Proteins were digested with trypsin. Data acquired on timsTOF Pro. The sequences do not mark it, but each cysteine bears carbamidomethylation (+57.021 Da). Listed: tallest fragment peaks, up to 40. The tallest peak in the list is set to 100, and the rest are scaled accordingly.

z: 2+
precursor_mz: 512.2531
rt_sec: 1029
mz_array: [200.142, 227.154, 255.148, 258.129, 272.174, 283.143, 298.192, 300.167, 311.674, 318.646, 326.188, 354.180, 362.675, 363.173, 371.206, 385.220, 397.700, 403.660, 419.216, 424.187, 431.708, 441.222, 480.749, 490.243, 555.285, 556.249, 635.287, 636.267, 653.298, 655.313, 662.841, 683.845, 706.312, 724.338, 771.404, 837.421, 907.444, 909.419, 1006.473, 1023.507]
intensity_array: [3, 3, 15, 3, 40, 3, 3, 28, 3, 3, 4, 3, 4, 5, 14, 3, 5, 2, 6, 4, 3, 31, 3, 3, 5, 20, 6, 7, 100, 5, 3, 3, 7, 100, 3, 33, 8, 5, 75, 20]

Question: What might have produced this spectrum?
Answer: WLAPDHER
Confidence: 99%

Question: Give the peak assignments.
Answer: 441.222 y3, 556.249 y4, 653.298 y5, 724.338 y6, 362.675 y6^2, 837.421 y7, 419.216 y7^2, 300.167 b2, 371.206 b3, 424.187 y3-NH3, 635.287 y5-H2O, 636.267 y5-NH3, 318.646 y5-NH3^2, 272.174 a2, 1023.507 precursor

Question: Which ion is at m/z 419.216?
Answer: Ion: y7^2. m/z: 419.216. Corresponds to the last 7 residues (LAPDHER), charge 2+.

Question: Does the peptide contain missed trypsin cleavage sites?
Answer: None present.

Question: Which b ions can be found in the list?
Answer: b2 and b3.

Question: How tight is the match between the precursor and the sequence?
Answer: The calculated m/z is 512.2540, so the error is -1.7 ppm.